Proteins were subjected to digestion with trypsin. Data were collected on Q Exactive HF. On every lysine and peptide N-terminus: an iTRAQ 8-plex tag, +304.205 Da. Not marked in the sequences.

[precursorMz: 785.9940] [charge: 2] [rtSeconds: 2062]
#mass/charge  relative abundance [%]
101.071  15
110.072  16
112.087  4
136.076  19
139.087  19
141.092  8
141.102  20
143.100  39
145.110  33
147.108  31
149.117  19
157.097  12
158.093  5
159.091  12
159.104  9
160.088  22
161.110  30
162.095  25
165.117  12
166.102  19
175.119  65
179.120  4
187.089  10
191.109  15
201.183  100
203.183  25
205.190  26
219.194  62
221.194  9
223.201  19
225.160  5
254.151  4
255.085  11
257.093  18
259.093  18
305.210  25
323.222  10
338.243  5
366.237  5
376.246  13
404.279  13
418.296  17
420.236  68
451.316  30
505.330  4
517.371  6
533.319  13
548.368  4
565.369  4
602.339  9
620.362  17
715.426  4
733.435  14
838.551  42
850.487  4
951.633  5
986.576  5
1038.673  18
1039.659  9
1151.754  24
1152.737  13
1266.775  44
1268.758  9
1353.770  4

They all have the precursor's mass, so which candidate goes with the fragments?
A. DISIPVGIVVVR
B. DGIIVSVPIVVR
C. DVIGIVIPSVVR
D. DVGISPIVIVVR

Choice A (DISIPVGIVVVR).

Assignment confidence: high
Assignments: 175.119 is y1, 838.551 is y8, 951.633 is y9, 1038.673 is y10, 1151.754 is y11, 420.236 is b1, 533.319 is b2, 620.362 is b3, 733.435 is b4, 986.576 is b7, 158.093 is y1-NH3, 602.339 is b3-H2O, 715.426 is b4-H2O, 505.330 is a2, 254.151 is PVG internal, 565.369 is PVGIVV internal, 112.087 is imm(R-NH3), 305.210 is intact tag